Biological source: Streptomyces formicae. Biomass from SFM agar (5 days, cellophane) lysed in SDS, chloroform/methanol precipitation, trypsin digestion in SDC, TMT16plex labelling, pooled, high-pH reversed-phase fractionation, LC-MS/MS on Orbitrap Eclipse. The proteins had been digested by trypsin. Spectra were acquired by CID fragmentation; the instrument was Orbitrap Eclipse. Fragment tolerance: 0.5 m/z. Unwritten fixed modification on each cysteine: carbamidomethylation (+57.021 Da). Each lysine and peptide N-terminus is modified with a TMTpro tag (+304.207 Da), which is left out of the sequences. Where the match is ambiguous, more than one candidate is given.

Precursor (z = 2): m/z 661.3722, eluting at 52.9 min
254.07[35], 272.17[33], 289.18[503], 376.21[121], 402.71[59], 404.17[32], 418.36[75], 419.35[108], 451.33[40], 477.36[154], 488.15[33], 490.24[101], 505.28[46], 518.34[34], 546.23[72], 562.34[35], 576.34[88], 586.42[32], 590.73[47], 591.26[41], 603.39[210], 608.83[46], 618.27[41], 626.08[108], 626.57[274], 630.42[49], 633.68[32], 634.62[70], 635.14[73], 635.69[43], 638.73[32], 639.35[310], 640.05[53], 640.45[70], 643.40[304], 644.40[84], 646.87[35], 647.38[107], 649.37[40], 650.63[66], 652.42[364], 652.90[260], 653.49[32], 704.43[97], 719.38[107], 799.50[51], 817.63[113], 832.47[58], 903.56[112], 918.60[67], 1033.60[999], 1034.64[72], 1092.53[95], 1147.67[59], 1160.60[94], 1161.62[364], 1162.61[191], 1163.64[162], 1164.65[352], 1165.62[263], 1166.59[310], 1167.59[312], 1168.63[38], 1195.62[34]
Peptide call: NAITITDGGR [very high]
Modifications: only the fixed ones
Monoisotopic mass: 1320.7322 Da
Error: -1.8 ppm
Backbone bonds with an ion: 8 of 9
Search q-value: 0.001
Neutral mass: 1320.730 Da
Stretches of unproven order: none
Assigned peaks: 289.18 y3, 404.17 y4, 505.28 y5, 618.27 y6, 719.38 y7, 832.47 y8, 903.56 y9, 419.35 b1, 490.24 b2, 603.39 b3, 704.43 b4, 817.63 b5, 918.60 b6, 1033.60 b7, 1147.67 b9, 272.17 y3-NH3, 488.15 y5-NH3, 586.42 b3-NH3, 799.50 b5-H2O, 652.42 precursor-H2O 2+, 1034.64 b7 M+1